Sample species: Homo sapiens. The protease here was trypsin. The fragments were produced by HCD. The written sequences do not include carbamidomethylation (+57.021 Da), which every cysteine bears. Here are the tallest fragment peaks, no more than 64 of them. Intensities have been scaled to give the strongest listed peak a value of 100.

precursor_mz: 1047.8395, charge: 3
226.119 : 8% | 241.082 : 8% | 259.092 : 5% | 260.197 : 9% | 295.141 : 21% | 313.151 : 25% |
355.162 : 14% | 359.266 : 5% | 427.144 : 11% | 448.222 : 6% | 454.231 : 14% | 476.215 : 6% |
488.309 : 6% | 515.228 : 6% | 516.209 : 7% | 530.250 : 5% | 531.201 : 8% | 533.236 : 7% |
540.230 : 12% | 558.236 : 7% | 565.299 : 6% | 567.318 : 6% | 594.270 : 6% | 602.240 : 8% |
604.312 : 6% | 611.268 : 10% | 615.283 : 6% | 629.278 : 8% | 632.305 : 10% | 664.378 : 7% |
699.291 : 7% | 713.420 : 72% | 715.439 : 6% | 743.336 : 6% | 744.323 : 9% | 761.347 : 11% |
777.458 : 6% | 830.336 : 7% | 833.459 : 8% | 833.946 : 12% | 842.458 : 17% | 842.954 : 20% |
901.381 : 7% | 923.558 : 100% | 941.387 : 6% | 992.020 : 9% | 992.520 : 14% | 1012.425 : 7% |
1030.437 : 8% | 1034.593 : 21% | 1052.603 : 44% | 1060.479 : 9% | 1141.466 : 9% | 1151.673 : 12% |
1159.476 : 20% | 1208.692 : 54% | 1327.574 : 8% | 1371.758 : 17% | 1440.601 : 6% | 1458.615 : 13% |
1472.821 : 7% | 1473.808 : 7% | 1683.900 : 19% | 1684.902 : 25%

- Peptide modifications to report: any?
  Yes, the following: deamidation on N7.

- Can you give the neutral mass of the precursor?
  It comes to 3140.497 Da, via (m/z − 1.00728) × 3.

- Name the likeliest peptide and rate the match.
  {"EEEGLAN(+0.98)GSAAEPAMPNTYGVEPLPQEVLK": "85%"}

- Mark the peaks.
    226.119 int(PQ)
  241.082 b2-H2O
  259.092 b2
  260.197 y2
  295.141 int(PNT-H2O)
  313.151 int(PNT)
  355.162 int(PQE)
  359.266 y3
  427.144 b4-H2O
  454.231 int(PQEV)
  476.215 int(PNTY)
  488.309 y4
  530.250 a5
  533.236 int(PNTYG)
  540.230 b5-H2O
  558.236 b5
  565.299 int(PLPQE)
  567.318 int(PQEVL)
  611.268 b6-H2O
  629.278 b6
  632.305 int(PNTYGV)
  713.420 y6
  833.946 y15-NH3²⁺
  842.458 y15²⁺
  842.954 y15²⁺ isotope
  923.558 y8
  941.387 b10-H2O
  992.020 y18²⁺
  992.520 y18²⁺ isotope
  1012.425 b11-H2O
  1030.437 b11
  1034.593 y9-H2O
  1052.603 y9
  1141.466 b12-H2O
  1151.673 y10
  1159.476 b12
  1208.692 y11
  1327.574 b14
  1371.758 y12
  1440.601 b15-H2O
  1458.615 b15
  1683.900 y15
  1684.902 y15 isotope

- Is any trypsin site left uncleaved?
  There are none.

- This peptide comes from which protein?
  DNA replication licensing factor MCM2 (MCM2, P49736), residues 692 to 721.